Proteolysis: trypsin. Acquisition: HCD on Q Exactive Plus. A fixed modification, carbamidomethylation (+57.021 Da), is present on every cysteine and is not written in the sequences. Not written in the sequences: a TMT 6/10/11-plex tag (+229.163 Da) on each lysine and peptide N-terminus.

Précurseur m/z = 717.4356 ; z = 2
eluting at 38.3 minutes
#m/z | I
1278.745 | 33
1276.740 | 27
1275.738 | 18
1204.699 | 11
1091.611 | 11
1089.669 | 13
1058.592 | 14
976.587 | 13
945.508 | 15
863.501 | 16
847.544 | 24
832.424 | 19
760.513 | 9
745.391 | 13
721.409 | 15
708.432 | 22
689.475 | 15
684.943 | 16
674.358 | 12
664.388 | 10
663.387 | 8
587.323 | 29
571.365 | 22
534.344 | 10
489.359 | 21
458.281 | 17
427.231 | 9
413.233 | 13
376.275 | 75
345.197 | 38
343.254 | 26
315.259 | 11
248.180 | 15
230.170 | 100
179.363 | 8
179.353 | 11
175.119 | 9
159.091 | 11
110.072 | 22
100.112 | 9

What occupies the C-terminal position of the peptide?
Lysine, i.e. K.

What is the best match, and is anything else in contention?
DLESASLLK, 99%

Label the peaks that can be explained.
376.275 y(1)
489.359 y(2)
689.475 y(4)
760.513 y(5)
847.544 y(6)
976.587 y(7)
1089.669 y(8)
345.197 b(1)
458.281 b(2)
587.323 b(3)
674.358 b(4)
745.391 b(5)
832.424 b(6)
945.508 b(7)
1058.592 b(8)
708.432 p-18(2+)
230.170 tag ion

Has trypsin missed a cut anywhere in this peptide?
Missed sites: 0.